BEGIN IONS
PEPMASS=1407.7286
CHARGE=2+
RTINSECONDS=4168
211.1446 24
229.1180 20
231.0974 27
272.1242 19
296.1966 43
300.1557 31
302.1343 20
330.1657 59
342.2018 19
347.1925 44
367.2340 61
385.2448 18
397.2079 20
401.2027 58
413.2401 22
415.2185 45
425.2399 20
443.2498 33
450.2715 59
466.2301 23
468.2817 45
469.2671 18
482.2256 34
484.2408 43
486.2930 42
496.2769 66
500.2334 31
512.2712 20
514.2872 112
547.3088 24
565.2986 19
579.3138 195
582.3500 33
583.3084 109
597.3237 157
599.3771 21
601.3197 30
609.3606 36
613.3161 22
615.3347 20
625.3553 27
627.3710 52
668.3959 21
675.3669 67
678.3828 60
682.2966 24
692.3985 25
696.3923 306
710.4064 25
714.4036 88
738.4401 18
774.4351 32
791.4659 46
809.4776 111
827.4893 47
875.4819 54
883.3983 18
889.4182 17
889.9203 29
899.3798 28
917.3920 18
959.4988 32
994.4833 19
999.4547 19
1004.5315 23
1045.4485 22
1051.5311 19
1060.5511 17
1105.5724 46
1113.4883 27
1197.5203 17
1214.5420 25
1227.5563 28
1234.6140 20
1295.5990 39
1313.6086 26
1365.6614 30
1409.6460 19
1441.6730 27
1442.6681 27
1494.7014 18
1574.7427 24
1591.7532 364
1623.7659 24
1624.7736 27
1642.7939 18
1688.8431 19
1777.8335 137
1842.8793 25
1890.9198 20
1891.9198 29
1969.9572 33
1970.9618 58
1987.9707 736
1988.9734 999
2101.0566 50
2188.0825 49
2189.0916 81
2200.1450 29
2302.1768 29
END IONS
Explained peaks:
m/z 347.1925: y(3)
m/z 547.3088: y(5)
m/z 675.3669: y(6)
m/z 774.4351: y(7)
m/z 875.4819: y(8)
m/z 1004.5315: y(9)
m/z 1105.5724: y(10)
m/z 1234.6140: y(11)
m/z 1365.6614: y(12)
m/z 1494.7014: y(13)
m/z 1591.7532: y(14)
m/z 1777.8335: y(15)
m/z 889.4182: y(15) 2+
m/z 1890.9198: y(16)
m/z 1987.9707: y(17)
m/z 994.4833: y(17) 2+
m/z 2101.0566: y(18)
m/z 2188.0825: y(19)
m/z 415.2185: b(4)
m/z 514.2872: b(5)
m/z 627.3710: b(6)
m/z 714.4036: b(7)
m/z 827.4893: b(8)
m/z 330.1657: y(3)-NH3
m/z 1969.9572: y(17)-H2O
m/z 397.2079: b(4)-H2O
m/z 496.2769: b(5)-H2O
m/z 609.3606: b(6)-H2O
m/z 696.3923: b(7)-H2O
m/z 809.4776: b(8)-H2O
m/z 486.2930: a(5)
m/z 599.3771: a(6)
m/z 211.1446: int(LP)
m/z 229.1180: int(EV)
m/z 231.0974: int(TE)
m/z 300.1557: int(VAE)
m/z 302.1343: int(ATE)
m/z 342.2018: int(EVL)
m/z 401.2027: int(ATEV)
m/z 443.2498: int(TEVL)
m/z 889.9203: y(15) 2+ 13C
m/z 1891.9198: y(16) 13C
m/z 1970.9618: y(17)-H2O 13C
m/z 1988.9734: y(17) 13C
m/z 2189.0916: y(19) 13C
Candidates:
- LATEVLSLPIWPEMETETVQTVAEK, 0.99
PTMs: none; Elemental formula: C126H204N28O42S; Theoretical neutral mass: 2813.4409 Da; Intensity explained: 69%; Bonds covered: 18 of 24; Species: Synechocystis sp.; Neutral mass: 2813.443 Da; Order not fixed by the main ion series: L1-E4, T21-V22, A23-K25

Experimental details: In terms of species, the sample is from Synechocystis sp. PCC 6803 substr. GT-I. Sample conditions: strain: PCC 6803 substrain GT-I; material: cells; medium: BG-11; setting: turbidostat photobioreactor, artificial day-night light regime, 7% CO2. Digested with trypsin. Peptides were fragmented with HCD and the spectra were recorded on Q Exactive HF.